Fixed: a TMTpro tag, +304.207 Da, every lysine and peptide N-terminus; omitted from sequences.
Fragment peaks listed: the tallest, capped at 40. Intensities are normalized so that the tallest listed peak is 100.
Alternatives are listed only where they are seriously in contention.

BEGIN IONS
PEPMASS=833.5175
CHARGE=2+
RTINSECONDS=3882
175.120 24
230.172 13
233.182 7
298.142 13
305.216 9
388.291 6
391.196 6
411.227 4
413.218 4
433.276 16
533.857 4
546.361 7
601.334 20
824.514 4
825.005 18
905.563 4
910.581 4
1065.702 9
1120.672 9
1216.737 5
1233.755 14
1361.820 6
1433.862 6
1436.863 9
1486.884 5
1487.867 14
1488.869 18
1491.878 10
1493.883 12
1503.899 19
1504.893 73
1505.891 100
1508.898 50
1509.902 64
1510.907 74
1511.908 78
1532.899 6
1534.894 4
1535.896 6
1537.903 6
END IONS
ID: QLSKPLSER
Probability correct: 99%
Other possibilities: none
Modified residues: only the fixed ones
Chemical formula: C61[13C]14H130N16[15N]4O21
Mass error: +8.0 ppm
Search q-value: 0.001
Source protein: Phosphofurin acidic cluster sorting protein 1 (Pacs1, Q8K212)
Protein positions: 515-523
Observed mass: 1665.020 Da
Order not shown by the fragments: S3-K4, P5-L6, S7-E8
Peak annotations:
- y1, 175.120
- cleaved tag, 305.216
- y3, 391.196
- b1, 433.276
- b2, 546.361
- y5, 601.334
- precursor-H2O(2+), 824.514
- precursor-NH3(2+), 825.005
- b4, 1065.702
- y7, 1120.672
- y8-NH3, 1216.737
- y8, 1233.755

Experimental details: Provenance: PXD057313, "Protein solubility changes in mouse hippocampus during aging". Sample: Mus musculus. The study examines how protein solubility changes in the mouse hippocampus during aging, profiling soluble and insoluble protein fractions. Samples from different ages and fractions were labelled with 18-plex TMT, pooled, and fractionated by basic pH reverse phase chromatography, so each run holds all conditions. Experimental condition: run type: fraction series; material: hippocampus; fraction: 9. Digest: trypsin. The measurements used Orbitrap Exploris 480 as the mass spectrometer and HCD for fragmentation.